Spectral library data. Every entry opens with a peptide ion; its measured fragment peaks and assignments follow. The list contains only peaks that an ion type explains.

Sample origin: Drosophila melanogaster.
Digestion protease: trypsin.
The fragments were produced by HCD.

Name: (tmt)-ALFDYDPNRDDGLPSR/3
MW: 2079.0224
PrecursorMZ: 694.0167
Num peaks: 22
112.0872 13 immonium R-NH3
120.0810 25 immonium F
136.0760 49 immonium Y
158.0928 11 y_1-NH3
175.1193 47 y_1
230.1703 59 cleaved tag
245.1251 9 y_2-NH3
273.2123 15 a_1
301.2077 29 b_1
342.1784 25 y_3-NH3
359.2031 16 y_3
414.2924 25 b_2
483.2326 8 internal DPNR
529.3097 47 y_5
554.7803 11 y_10-H2O 2+
555.2737 15 y_10-NH3 2+
563.7849 100 y_10 2+
598.2586 24 internal PNRDD
644.3380 20 y_6
676.3887 51 b_4
759.3651 8 y_7
954.4803 45 b_6
Confidence: high, 99%

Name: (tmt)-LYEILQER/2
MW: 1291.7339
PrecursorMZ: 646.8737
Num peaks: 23
112.0872 7 immonium R-NH3
136.0757 38 immonium Y
158.0925 20 y_1-NH3
175.1191 60 y_1
230.1704 100 cleaved tag
240.0979 5 internal QE-H2O
242.1498 8 internal LQ
258.1087 8 internal QE
265.1185 14 internal YE-CO
293.1130 43 internal YE
304.1614 7 y_2
315.2593 13 a_1
343.2542 33 b_1
406.1973 19 internal YEI
415.1934 9 y_3-NH3
432.2210 7 y_3
506.3176 19 b_2
545.3025 6 y_4
607.3655 16 a_3
635.3606 88 b_3
658.3881 12 y_5
748.4467 26 b_4
950.4970 6 y_7
Confidence: high, 99%

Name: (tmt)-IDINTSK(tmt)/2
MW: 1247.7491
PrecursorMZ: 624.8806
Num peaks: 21
230.1702 100 cleaved tag
315.2595 19 a_1
343.2546 17 b_1
376.2764 25 y_1
458.2823 64 b_2
463.3091 20 y_2
543.3726 6 a_3
564.3580 14 y_3
571.3671 14 b_3
616.3738 7 prec-NH3 2+
661.3733 5 y_4-NH3
678.4001 23 y_4
685.4090 15 b_4
758.4619 5 a_5
786.4586 8 b_5
791.4848 21 y_5
855.4828 3 b_6-H2O
873.4914 4 b_6
888.4981 2 y_6-H2O
889.4885 2 y_6-NH3
906.5119 20 y_6
Confidence: high, 99%

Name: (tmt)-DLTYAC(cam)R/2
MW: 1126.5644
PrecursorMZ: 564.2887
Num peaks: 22
112.0873 17 immonium R-NH3
133.0432 23 immonium C(cam)
136.0760 60 immonium Y
158.0927 25 y_1-NH3
175.1193 88 y_1
230.1705 100 cleaved tag
318.1237 22 y_2-NH3
335.1513 8 y_2
345.1982 40 b_1
389.1612 12 y_3-NH3
406.1875 8 y_3
430.2874 12 a_2
458.2822 22 b_2
541.3197 12 b_3-H2O
552.2247 6 y_4-NH3
559.3306 53 b_3
670.3000 7 y_5
694.4000 13 a_4
704.3828 8 b_4-H2O
722.3944 28 b_4
783.3841 45 y_6
793.4324 12 b_5
Confidence: high, 99%

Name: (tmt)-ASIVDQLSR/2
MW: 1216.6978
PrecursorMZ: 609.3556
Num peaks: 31
101.0714 15 immonium Q
112.0873 12 immonium R-NH3
158.0925 43 y_1-NH3
173.1284 20 internal SI-CO
175.1191 63 y_1
201.1233 21 internal SI
215.1028 9 internal VD
230.1703 100 cleaved tag
244.0927 22 internal DQ
245.1246 28 y_2-NH3
262.1510 15 y_2
273.2122 21 a_1
300.1915 6 internal SIV
301.2073 33 b_1
343.1609 14 internal VDQ
360.2444 10 a_2
370.2290 6 b_2-H2O
375.2350 7 y_3
388.2390 55 b_2
473.3284 25 a_3
483.3135 9 b_3-H2O
485.2830 16 y_4-H2O
486.2675 13 y_4-NH3
501.3235 84 b_3
503.2936 82 y_4
600.3917 41 b_4
618.3215 9 y_5
715.4189 81 b_5
717.3878 9 y_6
843.4783 22 b_6
917.5043 11 y_8
Confidence: high, 99%

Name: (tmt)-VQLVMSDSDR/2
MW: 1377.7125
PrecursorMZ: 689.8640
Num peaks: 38
112.0873 10 immonium R-NH3
157.1085 4 y_1-H2O
158.0927 19 y_1-NH3
175.1193 100 y_1
203.0668 9 internal SD
214.1557 5 internal QL-CO
230.1703 84 cleaved tag
242.1503 9 internal QL
273.1199 8 y_2-NH3
301.2438 24 a_1
329.2393 31 b_1
341.2195 10 internal QLV
359.1685 4 y_3-H2O
360.1519 6 y_3-NH3
377.1788 71 y_3
405.1260 3 internal SDSD
429.3034 5 a_2
457.2986 48 b_2
475.1792 4 y_4-NH3
492.2057 4 y_4
542.3881 11 a_3
562.2110 4 y_5-NH3
570.3829 47 b_3
579.2394 6 y_5
641.4568 6 a_4
669.4517 39 b_4
680.8589 4 prec-H2O 2+
693.2523 3 y_6-NH3
710.2794 13 y_6
800.4937 14 b_5
809.3489 10 y_7
887.5250 3 b_6
922.4323 14 y_8
1002.5520 18 b_7
1032.4789 5 y_9-H2O
1033.4647 7 y_9-NH3
1050.4894 21 y_9
1204.6083 8 b_9
Confidence: high, 99%